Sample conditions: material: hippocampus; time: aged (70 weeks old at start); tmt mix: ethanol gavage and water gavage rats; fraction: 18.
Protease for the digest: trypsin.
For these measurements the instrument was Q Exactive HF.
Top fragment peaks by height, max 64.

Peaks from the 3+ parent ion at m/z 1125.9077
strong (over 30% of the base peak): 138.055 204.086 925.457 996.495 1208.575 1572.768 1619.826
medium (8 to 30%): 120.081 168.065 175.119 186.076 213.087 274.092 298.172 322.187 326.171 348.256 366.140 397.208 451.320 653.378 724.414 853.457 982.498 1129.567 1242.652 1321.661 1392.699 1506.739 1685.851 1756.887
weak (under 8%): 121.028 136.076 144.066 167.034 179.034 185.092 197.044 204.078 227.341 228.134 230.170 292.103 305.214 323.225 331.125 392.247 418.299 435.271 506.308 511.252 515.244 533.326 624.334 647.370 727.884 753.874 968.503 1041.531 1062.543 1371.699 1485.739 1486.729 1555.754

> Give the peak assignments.
120.081,Imm-F
136.076,Imm-Y
175.119,y1
185.092,internal-PD-CO
213.087,internal-PD
228.134,internal-NI
305.214,whole tag
322.187,y2
326.171,internal-PDI
331.125,internal-SNE
397.208,internal-APDI
418.299,b1
435.271,y3
506.308,y4
511.252,internal-PDIAN
533.326,b2
624.334,internal-PDIANI
647.370,b3
653.378,y5
724.414,y6
853.457,y7
925.457,b5
968.503,a6
982.498,y8
996.495,b6
1129.567,y9
1208.575,b8
1242.652,y10
1321.661,b9
1371.699,y11
1392.699,b10
1485.739,y12
1506.739,b11
1555.754,y13-NH3
1572.768,y13
1619.826,b12
1685.851,y14
1756.887,y15

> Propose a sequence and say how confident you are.
[+304.2071]-LDNYDAPDIANIAISNELFEEAFAIFR
Certainty: 99%
Close rivals: -

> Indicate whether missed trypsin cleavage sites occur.
Count: 0.

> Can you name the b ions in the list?
b1, b2, b3, b5, b6, b8, b9, b10, b11 and b12.

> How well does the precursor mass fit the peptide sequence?
The error is +0.5 ppm, given a calculated m/z of 1125.9071.

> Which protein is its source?
Clathrin heavy chain 1 (Cltc, P11442), residues 1047 to 1073.